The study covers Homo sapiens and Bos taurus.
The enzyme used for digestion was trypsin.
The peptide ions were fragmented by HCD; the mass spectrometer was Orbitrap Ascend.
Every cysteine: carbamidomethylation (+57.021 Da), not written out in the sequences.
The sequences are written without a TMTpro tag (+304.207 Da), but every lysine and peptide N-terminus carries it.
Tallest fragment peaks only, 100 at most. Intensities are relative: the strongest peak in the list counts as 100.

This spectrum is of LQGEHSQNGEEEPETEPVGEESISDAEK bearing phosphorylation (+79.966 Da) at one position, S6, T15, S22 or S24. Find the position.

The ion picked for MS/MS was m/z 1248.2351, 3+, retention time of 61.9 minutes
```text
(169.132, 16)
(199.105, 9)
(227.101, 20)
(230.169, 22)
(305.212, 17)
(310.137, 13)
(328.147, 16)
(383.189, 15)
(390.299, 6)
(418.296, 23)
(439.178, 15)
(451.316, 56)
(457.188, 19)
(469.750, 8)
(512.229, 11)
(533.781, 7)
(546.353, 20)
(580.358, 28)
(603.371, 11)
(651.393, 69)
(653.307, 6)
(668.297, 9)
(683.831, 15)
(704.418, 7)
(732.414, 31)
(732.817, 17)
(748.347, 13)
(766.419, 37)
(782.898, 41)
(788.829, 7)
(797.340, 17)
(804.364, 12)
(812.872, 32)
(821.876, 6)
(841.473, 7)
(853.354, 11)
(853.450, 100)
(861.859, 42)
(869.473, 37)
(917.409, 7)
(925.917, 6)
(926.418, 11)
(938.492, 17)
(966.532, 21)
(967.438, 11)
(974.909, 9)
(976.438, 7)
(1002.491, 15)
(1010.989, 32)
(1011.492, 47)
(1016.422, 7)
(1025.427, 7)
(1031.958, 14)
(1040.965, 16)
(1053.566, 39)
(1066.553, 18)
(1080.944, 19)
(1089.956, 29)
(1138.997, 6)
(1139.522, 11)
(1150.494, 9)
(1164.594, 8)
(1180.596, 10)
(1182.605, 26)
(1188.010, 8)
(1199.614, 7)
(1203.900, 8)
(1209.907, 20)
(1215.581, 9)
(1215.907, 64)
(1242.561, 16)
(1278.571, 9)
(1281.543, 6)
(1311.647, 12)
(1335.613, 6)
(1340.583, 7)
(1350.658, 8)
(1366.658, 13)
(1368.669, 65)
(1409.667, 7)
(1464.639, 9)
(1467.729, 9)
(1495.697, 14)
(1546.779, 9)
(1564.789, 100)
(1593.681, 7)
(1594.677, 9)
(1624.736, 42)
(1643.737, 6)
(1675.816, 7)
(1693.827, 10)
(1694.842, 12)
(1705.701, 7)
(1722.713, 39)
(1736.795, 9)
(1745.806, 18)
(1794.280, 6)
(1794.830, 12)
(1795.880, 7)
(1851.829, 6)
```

Modification at S6 explains b12++ at 861.859, y16++ at 1010.989 and b12+ at 1722.713; modification at T15 does not. Localization to S6 is in line with b12++ at 861.859, y10+ at 1368.669 and y12+ at 1564.789; localization to S22 is not. ion(s): y5+ at 853.450, y10+ at 1368.669 and y12+ at 1564.789 | fits: S6 | does not fit: S24. The modification resides on S6; written in full, LQGEHS[+79.9663]QNGEEEPETEPVGEESISDAEK.

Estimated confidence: 0.99
Peak labels:
m/z 199.105: internal EP-CO
m/z 227.101: internal EP
m/z 305.212: whole tag
m/z 310.137: internal PET-H2O
m/z 328.147: internal PET
m/z 383.189: internal EPVG
m/z 390.299: a1+
m/z 418.296: b1+
m/z 451.316: y1+
m/z 457.188: internal EPET
m/z 469.750: b6-H3PO4++
m/z 512.229: internal PVGEE
m/z 533.781: b7-H3PO4++
m/z 546.353: b2+
m/z 580.358: y2+
m/z 603.371: b3+
m/z 651.393: y3+
m/z 653.307: internal PETEPV
m/z 668.297: b9++
m/z 683.831: b10-H3PO4++
m/z 704.418: a4+
m/z 732.414: b4+
m/z 732.817: b10++
m/z 748.347: b11-H3PO4++
m/z 766.419: y4+
m/z 782.898: y12++
m/z 788.829: b11-NH3++
m/z 797.340: b11++
m/z 812.872: b12-H3PO4++
m/z 841.473: a5+
m/z 853.354: b12-NH3++
m/z 853.450: y5+
m/z 861.859: b12++
m/z 869.473: b5+
m/z 925.917: b14-H3PO4++
m/z 926.418: b14-H3PO4++ M+1
m/z 938.492: b6-H3PO4+
m/z 966.532: y6+
m/z 974.909: b14++
m/z 976.438: b15-H3PO4++
m/z 1010.989: y16++
m/z 1011.492: y16++ M+1
m/z 1016.422: b15-H2O++
m/z 1025.427: b15++
m/z 1040.965: b16-H3PO4++
m/z 1053.566: y7+
m/z 1066.553: b7-H3PO4+
m/z 1080.944: b16-H2O++
m/z 1089.956: b16++
m/z 1164.594: y8-H2O+
m/z 1180.596: b8-H3PO4+
m/z 1182.605: y8+
m/z 1188.010: b18++
m/z 1215.581: precursor-H3PO4+++
m/z 1242.561: precursor-NH3+++
m/z 1278.571: b8+
m/z 1311.647: y9+
m/z 1350.658: y10-H2O+
m/z 1366.658: b10-H3PO4+
m/z 1368.669: y10+
m/z 1464.639: b10+
m/z 1467.729: y11+
m/z 1495.697: b11-H3PO4+
m/z 1546.779: y12-H2O+
m/z 1564.789: y12+
m/z 1593.681: b11+
m/z 1594.677: b11+ M+1
m/z 1624.736: b12-H3PO4+
m/z 1675.816: y13-H2O+
m/z 1693.827: y13+
m/z 1694.842: y13+ M+1
m/z 1705.701: b12-NH3+
m/z 1722.713: b12+